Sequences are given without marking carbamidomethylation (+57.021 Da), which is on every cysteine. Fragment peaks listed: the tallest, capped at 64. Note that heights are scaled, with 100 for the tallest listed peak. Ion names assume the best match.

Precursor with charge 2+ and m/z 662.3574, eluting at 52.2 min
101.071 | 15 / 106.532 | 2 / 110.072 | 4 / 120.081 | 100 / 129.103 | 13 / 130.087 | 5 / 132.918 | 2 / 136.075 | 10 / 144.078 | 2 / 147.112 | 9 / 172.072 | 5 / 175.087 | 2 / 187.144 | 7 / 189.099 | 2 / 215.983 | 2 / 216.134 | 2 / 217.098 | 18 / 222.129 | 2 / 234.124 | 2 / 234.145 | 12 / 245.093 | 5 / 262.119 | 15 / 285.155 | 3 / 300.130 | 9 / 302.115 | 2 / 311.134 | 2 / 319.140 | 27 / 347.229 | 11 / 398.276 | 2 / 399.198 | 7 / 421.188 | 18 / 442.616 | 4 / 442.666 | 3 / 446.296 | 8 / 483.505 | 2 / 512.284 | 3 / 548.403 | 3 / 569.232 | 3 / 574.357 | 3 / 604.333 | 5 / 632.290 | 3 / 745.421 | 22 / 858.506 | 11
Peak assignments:
101.071 → Imm-Q
120.081 → Imm-F
129.103 → y1-H2O
130.087 → y1-NH3
144.078 → internal-NG-CO
147.112 → y1
172.072 → internal-NG
216.134 → y2-H2O
234.124 → a2
234.145 → y2
245.093 → b2-NH3
262.119 → b2
285.155 → internal-IGN
300.130 → internal-GNQ
302.115 → b3-NH3
319.140 → b3
347.229 → y3
399.198 → internal-GNQV
446.296 → y4
574.357 → y5
745.421 → y7
858.506 → y8
Leading candidate: FNGFIGNQVLSK
Estimated probability: 99%
Lower-ranked matches: none in contention
Elemental formula: C61H94N16O17
Calculated mass: 1322.6983 Da
Error: +1.5 ppm
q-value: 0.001
Measured neutral mass: 1322.700 Da
Order taken from the database: F1-N2, G6-N7

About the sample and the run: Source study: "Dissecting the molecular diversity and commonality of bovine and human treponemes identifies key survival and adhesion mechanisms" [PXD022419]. Proteins were proteolysed with trypsin. Measurements were performed with Q Exactive as the instrument.